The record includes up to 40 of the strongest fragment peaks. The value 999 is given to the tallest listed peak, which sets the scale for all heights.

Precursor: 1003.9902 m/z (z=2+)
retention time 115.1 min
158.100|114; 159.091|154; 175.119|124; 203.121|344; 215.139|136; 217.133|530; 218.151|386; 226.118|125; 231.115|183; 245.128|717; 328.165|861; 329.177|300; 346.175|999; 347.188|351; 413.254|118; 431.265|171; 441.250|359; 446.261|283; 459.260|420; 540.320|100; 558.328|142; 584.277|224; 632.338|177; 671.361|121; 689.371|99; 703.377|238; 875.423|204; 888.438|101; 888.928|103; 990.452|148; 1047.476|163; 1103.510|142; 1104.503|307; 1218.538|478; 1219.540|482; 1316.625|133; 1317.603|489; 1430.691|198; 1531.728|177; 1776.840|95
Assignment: M(ox)VPFSIVNGGNGDAWVEAK [65%]; or MVP(ox)FSIVNGGNGDAWVEAK [25%]
From protein: Chaperone protein DnaK (dnaK, A0A9Q3ZPT7)
Taxon: Ruegeria pomeroyi
Identified fragments under the best match: 159.09: immonium W, 218.15: y2+, 329.18: y3-H2O+, 347.19: y3+, 446.26: y4+, 632.34: y5+, 703.38: y6+, 875.42: y8+, 1103.51: y11+, 1316.63: y13+

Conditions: Species in the dataset: Alteromonas macleodii and Ruegeria pomeroyi DSS-3. The sample: strain: DSS-3; material: cells; medium: acetate. The peptides come from proteins digested with trypsin. Acquired on Orbitrap Fusion.